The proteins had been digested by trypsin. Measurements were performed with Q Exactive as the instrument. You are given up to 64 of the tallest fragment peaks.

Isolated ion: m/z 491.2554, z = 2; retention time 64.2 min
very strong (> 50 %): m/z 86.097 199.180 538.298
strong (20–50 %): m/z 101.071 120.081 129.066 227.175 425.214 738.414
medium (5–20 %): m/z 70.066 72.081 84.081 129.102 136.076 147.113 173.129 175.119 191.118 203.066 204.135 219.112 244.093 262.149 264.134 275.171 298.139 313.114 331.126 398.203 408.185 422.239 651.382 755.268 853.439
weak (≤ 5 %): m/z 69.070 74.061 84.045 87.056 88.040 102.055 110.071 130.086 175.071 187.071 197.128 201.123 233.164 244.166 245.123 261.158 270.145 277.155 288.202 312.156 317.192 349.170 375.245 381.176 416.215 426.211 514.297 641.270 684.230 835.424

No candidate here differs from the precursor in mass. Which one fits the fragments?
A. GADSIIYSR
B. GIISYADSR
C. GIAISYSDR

Answer: A (GADSIIYSR). b and y ions matched: 10 for A, 2 for B and 1 for C.

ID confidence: almost certain
Interpreted peaks:
175.119,y_1
262.149,y_2
425.214,y_3
538.298,y_4
651.382,y_5
738.414,y_6
853.439,y_7
129.066,b_2
244.093,b_3
331.126,b_4
245.123,y_2-NH3
408.185,y_3-NH3
317.192,y_5-H2O^2+
835.424,y_7-H2O
313.114,b_4-H2O
101.071,a_2
173.129,int SI-CO
175.071,int DS-CO
187.071,int AD
199.180,int II-CO
201.123,int SI
203.066,int DS
227.175,int II
277.155,int IY
86.097,L/I immonium
88.040,D immonium
136.076,Y immonium